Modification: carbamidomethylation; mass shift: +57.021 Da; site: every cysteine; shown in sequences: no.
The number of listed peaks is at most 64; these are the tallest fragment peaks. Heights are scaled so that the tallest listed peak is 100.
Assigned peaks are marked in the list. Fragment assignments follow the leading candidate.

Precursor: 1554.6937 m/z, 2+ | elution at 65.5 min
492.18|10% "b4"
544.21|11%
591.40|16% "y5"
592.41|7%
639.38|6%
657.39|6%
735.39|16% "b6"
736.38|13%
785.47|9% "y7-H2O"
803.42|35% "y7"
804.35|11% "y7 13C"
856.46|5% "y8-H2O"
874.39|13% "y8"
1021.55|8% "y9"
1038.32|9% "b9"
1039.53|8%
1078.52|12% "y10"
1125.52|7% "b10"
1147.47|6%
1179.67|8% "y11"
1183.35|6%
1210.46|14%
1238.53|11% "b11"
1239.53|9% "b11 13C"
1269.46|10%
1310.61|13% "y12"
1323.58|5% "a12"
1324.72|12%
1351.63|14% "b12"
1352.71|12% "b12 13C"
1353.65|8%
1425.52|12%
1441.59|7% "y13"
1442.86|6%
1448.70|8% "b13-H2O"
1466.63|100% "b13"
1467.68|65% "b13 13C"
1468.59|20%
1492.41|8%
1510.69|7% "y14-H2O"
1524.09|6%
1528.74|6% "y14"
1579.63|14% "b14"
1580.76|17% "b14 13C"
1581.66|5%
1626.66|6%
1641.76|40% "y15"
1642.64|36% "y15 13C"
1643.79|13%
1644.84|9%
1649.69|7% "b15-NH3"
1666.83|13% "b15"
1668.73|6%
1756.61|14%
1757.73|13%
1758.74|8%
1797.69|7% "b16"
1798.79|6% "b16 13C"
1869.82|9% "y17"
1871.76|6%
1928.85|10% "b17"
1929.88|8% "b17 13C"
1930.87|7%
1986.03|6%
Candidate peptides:
#1 YRGDQDATMSILDISMMTGFAPDTDDLK picked at isotope +1	85%
Modifications: none
Monoisotopic mass: 3106.3933 Da
Share of listed intensity explained: 70%
Precursor neutral mass: 3107.373 Da (M+1 peak)

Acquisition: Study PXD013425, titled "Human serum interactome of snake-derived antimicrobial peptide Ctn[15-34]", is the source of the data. Organism: Homo sapiens. Protein digestion was performed with trypsin. Spectra were acquired by CID fragmentation; the instrument was LTQ Orbitrap Velos. MS2 resolution: low (0.5 m/z tolerance).